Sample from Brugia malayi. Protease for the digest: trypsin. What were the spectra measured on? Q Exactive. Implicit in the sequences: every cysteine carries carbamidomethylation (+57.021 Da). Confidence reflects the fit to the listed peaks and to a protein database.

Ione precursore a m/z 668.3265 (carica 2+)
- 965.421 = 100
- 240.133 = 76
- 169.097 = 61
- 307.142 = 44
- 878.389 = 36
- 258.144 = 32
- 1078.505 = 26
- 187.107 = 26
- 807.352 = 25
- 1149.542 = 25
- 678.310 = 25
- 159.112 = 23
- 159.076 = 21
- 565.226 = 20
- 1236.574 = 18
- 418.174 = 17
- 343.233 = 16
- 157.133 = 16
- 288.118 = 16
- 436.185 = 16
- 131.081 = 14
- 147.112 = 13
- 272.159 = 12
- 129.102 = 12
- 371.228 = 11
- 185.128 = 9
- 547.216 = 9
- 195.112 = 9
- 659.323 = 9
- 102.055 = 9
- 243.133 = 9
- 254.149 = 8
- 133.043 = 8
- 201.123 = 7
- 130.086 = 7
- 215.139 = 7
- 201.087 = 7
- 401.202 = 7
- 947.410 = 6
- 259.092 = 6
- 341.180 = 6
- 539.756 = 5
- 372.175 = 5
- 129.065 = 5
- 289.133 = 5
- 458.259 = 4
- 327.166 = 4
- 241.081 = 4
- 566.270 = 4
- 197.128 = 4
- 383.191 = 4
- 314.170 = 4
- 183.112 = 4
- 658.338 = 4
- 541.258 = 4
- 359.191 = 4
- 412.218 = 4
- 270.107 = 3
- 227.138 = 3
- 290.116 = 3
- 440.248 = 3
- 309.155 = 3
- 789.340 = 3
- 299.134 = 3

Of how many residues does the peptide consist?
It has 12 residues.

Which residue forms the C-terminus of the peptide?
Lysine, written K.

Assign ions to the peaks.
- 147.112: y1 +K
- 307.142: y2 +C
- 436.185: y3 +E
- 565.226: y4 +E
- 678.310: y5 +L
- 807.352: y6 +E
- 878.389: y7 +A
- 965.421: y8 +S
- 1078.505: y9 +L
- 539.756: y9++
- 1149.542: y10 +A
- 1236.574: y11 +S
- 187.107: b2 +VS
- 258.144: b3 +A
- 371.228: b4 +L
- 458.259: b5 +S
- 658.338: b7 +AE
- 129.102: y1-H2O
- 130.086: y1-NH3
- 289.133: y2-H2O
- 290.116: y2-NH3
- 418.174: y3-H2O
- 547.216: y4-H2O
- 789.340: y6-H2O
- 947.410: y8-H2O
- 566.270: y10-H2O++
- 169.097: b2-H2O
- 240.133: b3-H2O
- 440.248: b5-H2O
- 159.112: a2
- 343.233: a4
- 659.323: parent-H2O++
- 131.081: int SA-CO
- 157.133: int AL-CO
- 159.076: int SA
- 183.112: int LS-H2O
- 185.128: int AL
- 201.087: int AE
- 201.123: int LS
- 215.139: int EL-CO
- 241.081: int EE-H2O
- 243.133: int EL
- 254.149: int SAL-H2O
- 259.092: int EE
- 270.107: int SAE-H2O
- 272.159: int SAL
- 288.118: int SAE
- 314.170: int AEL
- 359.191: int SALS
- 372.175: int ELE
- 401.202: int LSAE
- 102.055: imm E
- 133.043: imm C(cam)

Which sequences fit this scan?
VSALSAELEECK
Conf.: 99%

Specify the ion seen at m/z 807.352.
The peak at m/z 807.352 comes from y6, that is, the last 6 residues (ELEECK), charge 1+.

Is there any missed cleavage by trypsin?
None.

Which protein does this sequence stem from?
Paramyosin (Q01202), residues 611 to 622 (not unique: other genes encoding it, 3).

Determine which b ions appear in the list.
b2, b3, b4, b5 and b7.